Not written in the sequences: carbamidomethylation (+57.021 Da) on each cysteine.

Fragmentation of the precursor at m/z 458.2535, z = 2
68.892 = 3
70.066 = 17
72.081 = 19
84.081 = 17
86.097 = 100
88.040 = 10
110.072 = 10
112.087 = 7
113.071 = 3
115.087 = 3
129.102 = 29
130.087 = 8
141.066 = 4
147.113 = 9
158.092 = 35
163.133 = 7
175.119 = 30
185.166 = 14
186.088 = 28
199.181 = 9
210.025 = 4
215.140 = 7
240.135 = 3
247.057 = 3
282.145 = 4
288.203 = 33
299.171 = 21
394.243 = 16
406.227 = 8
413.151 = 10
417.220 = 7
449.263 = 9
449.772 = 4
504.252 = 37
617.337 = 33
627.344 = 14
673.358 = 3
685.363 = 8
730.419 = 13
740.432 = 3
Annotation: y1 +R = 175.119, y4 +GNA = 417.220, y5 +S = 504.252, y6 +L = 617.337, y7 +L = 730.419, b2 +NA = 186.088, b3 +L = 299.171, b3-NH3 = 282.145, b4-H2O = 394.243, a2 = 158.092, imm(L/I) = 86.097, imm(R-NH3) = 112.087
Peptide call: NALLSGNAR
Confidence in the match: very high, 99%
Modified residues: none
Formula: C37H66N14O13
Calculated mass: 914.4934 Da
Precursor error: -1.0 ppm
Share of listed intensity explained: 55%
Backbone bonds with an ion: 5 of 8
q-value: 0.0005
From protein: Probable transmembrane sensor (PA0471, Q9I647)
Organism: Pseudomonas aeruginosa
Measured neutral mass: 914.492 Da
Residues whose order the peaks leave open: N1-A2, G6-A8

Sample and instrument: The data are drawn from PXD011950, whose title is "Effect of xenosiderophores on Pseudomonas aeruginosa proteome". The origin of the sample is Pseudomonas aeruginosa PAO1. Recorded for this sample: strain: PAO1; material: cell lysate; medium: iron-starvation medium. Digest: trypsin. The experiment used Q Exactive as its mass spectrometer.